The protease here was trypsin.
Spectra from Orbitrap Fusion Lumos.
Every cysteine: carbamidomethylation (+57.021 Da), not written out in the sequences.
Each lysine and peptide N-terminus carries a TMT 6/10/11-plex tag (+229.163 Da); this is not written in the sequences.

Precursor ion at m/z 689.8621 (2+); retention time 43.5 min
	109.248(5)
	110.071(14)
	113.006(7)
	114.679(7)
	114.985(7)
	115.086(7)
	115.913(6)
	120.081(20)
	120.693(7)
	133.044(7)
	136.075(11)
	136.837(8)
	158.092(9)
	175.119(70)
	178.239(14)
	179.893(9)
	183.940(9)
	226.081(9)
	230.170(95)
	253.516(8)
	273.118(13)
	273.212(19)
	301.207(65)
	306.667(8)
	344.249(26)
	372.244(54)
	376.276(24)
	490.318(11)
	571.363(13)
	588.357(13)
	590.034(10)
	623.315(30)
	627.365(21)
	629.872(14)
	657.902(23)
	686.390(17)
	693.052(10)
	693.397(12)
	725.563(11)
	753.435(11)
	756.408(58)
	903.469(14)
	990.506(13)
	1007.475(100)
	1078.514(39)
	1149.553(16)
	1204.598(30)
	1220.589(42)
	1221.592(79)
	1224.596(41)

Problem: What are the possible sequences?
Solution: AAPSAEFSVDR (99%)

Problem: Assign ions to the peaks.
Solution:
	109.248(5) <?>
	110.071(14) <?>
	113.006(7) <?>
	114.679(7) <?>
	114.985(7) <?>
	115.086(7) <?>
	115.913(6) <?>
	120.081(20) <imm F>
	120.693(7) <?>
	133.044(7) <?>
	136.075(11) <?>
	136.837(8) <?>
	158.092(9) <y1-17>
	175.119(70) <y1>
	178.239(14) <?>
	179.893(9) <?>
	183.940(9) <?>
	226.081(9) <?>
	230.170(95) <tag ion>
	253.516(8) <?>
	273.118(13) <y2-17>
	273.212(19) <a1>
	301.207(65) <b1>
	306.667(8) <?>
	344.249(26) <a2>
	372.244(54) <b2>
	376.276(24) <?>
	490.318(11) <?>
	571.363(13) <?>
	588.357(13) <?>
	590.034(10) <?>
	623.315(30) <y5>
	627.365(21) <b5>
	629.872(14) <?>
	657.902(23) <?>
	686.390(17) <?>
	693.052(10) <?>
	693.397(12) <?>
	725.563(11) <?>
	753.435(11) <?>
	756.408(58) <b6>
	903.469(14) <b7>
	990.506(13) <b8>
	1007.475(100) <y9>
	1078.514(39) <y10>
	1149.553(16) <?>
	1204.598(30) <b10>
	1220.589(42) <?>
	1221.592(79) <?>
	1224.596(41) <?>